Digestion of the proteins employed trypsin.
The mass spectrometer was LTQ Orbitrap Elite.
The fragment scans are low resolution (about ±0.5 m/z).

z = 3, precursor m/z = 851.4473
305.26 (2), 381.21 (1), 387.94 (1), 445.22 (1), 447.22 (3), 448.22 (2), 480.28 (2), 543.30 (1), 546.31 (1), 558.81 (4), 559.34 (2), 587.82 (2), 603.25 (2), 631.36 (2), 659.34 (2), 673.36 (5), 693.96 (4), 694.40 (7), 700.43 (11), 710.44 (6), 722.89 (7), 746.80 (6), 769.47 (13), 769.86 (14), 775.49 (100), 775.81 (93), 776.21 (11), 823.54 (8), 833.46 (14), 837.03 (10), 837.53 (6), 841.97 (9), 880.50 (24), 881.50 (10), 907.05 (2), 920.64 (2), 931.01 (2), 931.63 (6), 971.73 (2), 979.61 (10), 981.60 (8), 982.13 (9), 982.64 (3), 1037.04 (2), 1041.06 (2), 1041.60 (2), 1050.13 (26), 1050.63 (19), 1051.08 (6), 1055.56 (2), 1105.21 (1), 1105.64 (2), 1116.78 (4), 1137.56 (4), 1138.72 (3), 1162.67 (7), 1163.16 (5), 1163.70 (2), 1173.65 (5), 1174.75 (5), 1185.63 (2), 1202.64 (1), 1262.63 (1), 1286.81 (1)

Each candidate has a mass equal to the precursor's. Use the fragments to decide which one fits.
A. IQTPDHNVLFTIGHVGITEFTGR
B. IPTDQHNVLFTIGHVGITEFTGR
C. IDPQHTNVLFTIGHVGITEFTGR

Option C. b and y ions that find a matching peak: 15 for A, 14 for B and 17 for C.

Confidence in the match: secure
Identified fragments: y4 (480.28); y13++ (694.40); y19+++ (700.43); y6 (710.44); y21-H2O+++ or y21-NH3+++ (769.86); y21+++ (775.49); y7 (823.54); b15++ (837.03); y8 (880.50); y8 iso1 (881.50); y9 (979.61); y18++ (981.60); b19++ (1037.04); y19++ (1050.13); y10 (1116.78); y21++ (1162.67); y11 (1173.65)